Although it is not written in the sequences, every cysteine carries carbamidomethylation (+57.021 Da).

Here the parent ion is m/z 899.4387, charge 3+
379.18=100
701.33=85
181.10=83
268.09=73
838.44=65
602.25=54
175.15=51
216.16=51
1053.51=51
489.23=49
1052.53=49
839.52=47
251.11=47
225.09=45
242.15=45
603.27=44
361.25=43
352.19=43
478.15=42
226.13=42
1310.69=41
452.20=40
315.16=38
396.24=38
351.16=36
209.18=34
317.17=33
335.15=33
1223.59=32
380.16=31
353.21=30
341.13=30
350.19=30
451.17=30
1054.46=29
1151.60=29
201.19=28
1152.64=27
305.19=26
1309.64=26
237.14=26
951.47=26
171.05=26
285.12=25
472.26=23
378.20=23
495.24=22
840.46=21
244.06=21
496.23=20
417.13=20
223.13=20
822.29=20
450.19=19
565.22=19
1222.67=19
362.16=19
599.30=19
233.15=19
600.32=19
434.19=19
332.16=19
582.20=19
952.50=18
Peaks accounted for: -
Suggested sequence: not identified

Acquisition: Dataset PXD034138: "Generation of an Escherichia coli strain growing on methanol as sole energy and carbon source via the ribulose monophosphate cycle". The sample was obtained from Escherichia coli. The study compares the proteome of an ancestral methanol-dependent Escherichia coli strain (BW25113 ΔfrmA ΔtpiA expressing mdh, hps and phi) grown on methanol plus pyruvate with that of an evolved synthetic methylotroph grown on methanol alone. Five biological replicate cultures per strain were harvested at mid-exponential phase and analysed by label-free proteomics. Enzymatic digestion was performed using trypsin. For these measurements the instrument was Orbitrap Fusion Lumos. Fragment tolerance: 0.5 m/z.